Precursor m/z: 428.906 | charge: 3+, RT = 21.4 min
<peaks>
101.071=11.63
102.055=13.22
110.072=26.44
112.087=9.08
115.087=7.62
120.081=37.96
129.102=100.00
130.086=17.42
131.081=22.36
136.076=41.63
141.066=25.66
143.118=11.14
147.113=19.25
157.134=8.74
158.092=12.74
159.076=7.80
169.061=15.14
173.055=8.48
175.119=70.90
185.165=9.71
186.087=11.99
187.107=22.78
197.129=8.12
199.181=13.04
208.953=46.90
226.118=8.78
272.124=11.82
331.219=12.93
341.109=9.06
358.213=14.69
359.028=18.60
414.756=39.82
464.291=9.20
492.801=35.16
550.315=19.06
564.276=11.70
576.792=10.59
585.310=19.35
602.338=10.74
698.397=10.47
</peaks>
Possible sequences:
1. ANDGVLLAAERR (near certain)
Share of listed intensity explained: 40%
Bond coverage: 8 of 11
Protein: Proteasome subunit alpha type-4 (PSMA4, P25789)
Position in protein: 39-50
Species: Homo sapiens
Fragment matches:
m/z 102.055: imm(E)
m/z 112.087: imm(R-17)
m/z 158.092: a2
m/z 169.061: b2-17
m/z 175.119: y1
m/z 186.087: b2
m/z 272.124: internal DGV
m/z 331.219: y2
m/z 341.109: b4-17
m/z 358.213: y6^2
m/z 414.756: y7^2
m/z 464.291: y8^2
m/z 492.801: y9^2
m/z 550.315: y10^2
m/z 585.310: y5-17
m/z 602.338: y5
m/z 698.397: y6-17

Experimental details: Sample origin: Homo sapiens. Conditions of this sample: material: peripheral blood mononuclear cells; treatment: inflammatory stimulation; extract: cytoplasmic protein fraction; method: Q Exactive, shotgun LC-MS/MS. Peptides were fragmented with HCD.